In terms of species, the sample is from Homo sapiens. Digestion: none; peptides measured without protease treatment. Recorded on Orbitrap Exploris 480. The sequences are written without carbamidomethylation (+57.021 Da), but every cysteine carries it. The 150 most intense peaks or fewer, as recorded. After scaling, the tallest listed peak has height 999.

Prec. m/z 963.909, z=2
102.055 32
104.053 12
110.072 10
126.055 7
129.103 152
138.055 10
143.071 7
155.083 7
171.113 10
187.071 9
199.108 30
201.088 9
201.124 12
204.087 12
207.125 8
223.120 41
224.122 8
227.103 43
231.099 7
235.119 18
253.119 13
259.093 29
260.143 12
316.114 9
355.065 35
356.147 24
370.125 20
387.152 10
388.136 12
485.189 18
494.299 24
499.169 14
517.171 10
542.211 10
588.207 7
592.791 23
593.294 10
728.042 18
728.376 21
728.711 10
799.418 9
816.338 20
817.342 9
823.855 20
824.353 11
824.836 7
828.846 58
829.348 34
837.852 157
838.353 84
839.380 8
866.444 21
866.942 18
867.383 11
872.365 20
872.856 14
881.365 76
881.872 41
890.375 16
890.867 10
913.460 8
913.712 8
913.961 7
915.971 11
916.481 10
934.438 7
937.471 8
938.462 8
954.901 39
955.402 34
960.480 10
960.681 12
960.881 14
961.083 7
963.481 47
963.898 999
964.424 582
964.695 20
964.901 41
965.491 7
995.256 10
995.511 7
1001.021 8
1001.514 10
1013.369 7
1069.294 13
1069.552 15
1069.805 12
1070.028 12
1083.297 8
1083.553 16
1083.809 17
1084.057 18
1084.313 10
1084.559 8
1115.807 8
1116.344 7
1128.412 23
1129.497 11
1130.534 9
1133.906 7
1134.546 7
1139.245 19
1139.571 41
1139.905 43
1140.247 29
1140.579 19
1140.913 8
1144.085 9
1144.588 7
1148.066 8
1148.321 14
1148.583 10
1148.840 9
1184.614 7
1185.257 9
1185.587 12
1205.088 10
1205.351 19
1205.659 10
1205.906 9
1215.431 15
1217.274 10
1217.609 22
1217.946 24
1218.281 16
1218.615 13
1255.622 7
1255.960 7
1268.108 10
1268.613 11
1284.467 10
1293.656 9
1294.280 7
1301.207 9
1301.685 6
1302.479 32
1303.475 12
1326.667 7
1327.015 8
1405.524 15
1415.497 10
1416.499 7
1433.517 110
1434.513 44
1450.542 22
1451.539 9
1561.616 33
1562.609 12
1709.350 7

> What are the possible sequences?
[-17.0265]-QEEEEDNRDSSMKLSF (prob. 99%)

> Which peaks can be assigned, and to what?
- E immonium, 102.055
- M immonium, 104.053
- y2, 253.119
- b3, 370.125
- internal EEE, 388.136
- y4, 494.299
- b4, 499.169
- y10++, 592.791
- y10++ 13C, 593.294
- b14-H2O++, 828.846
- b14-H2O++ 13C, 829.348
- b14++, 837.852
- b14++ 13C, 838.353
- b15-H2O++, 872.365
- b15-NH3++, 872.856
- b15++, 881.365
- b15++ 13C, 881.872
- prec-H2O++, 954.901
- prec-H2O++ 13C, 955.402
- b9, 1128.412
- b10, 1215.431
- b11-H2O, 1284.467
- b11, 1302.479
- b11 13C, 1303.475
- a12, 1405.524
- b12-H2O, 1415.497
- b12-H2O 13C, 1416.499
- b12, 1433.517
- b12 13C, 1434.513
- b13, 1561.616
- b13 13C, 1562.609

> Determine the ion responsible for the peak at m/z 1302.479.
The m/z 1302.479 peak is b11, meaning the first 11 residues (QEEEEDNRDSS), charge 1+.

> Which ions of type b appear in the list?
b3, b4, b9, b10, b11, b12, b13, b14 and b15.